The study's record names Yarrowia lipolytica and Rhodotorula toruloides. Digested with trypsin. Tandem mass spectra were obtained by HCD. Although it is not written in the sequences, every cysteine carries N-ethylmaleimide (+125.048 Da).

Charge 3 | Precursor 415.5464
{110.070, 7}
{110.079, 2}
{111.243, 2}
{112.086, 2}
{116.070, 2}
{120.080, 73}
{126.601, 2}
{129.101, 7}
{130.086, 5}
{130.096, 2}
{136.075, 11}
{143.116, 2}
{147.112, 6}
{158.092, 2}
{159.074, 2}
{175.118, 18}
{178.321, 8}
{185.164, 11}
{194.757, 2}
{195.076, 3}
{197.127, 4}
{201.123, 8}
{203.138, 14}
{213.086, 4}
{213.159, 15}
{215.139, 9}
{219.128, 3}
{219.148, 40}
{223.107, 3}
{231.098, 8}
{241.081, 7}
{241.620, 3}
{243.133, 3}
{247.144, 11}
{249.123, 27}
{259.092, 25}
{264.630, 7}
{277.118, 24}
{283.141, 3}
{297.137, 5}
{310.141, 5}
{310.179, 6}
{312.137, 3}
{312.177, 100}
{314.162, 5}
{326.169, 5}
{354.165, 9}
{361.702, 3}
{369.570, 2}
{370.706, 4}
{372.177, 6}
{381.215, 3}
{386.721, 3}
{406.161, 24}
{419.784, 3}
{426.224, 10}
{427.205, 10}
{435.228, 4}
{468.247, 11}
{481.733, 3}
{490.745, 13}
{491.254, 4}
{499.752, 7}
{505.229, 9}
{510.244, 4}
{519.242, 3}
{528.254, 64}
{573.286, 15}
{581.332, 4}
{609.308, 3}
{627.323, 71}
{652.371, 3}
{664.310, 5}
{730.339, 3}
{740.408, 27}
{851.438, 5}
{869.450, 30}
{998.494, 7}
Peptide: VFEEIVTDHR [99%]
Mods: none
Mass error: -1.9 ppm
Backbone bonds with an ion: 9 of 9
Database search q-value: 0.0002
Order not shown by the fragments: none
Assignments:
- imm. H, 110.070
- imm. R-NH3, 112.086
- imm. F, 120.080
- y1-NH3, 158.092
- y1, 175.118
- internal IV-CO, 185.164
- internal VT, 201.123
- internal IV, 213.159
- internal EI-CO, 215.139
- a2, 219.148
- internal EE-CO, 231.098
- internal EE-H2O, 241.081
- internal EI, 243.133
- b2, 247.144
- internal FE-CO, 249.123
- internal EE, 259.092
- y4²⁺, 264.630
- internal FE, 277.118
- y2, 312.177
- y5²⁺, 314.162
- internal EEI-H2O, 354.165
- y6-H2O²⁺, 361.702
- y6²⁺, 370.706
- internal EEI, 372.177
- internal FEE, 406.161
- y7-H2O²⁺, 426.224
- y3, 427.205
- y7²⁺, 435.228
- y8-H2O²⁺, 490.745
- y8²⁺, 499.752
- b4, 505.229
- y4-H2O, 510.244
- internal FEEI, 519.242
- y4, 528.254
- y9²⁺, 573.286
- y5-H2O, 609.308
- y5, 627.323
- y6, 740.408
- y7-H2O, 851.438
- y7, 869.450
- y8, 998.494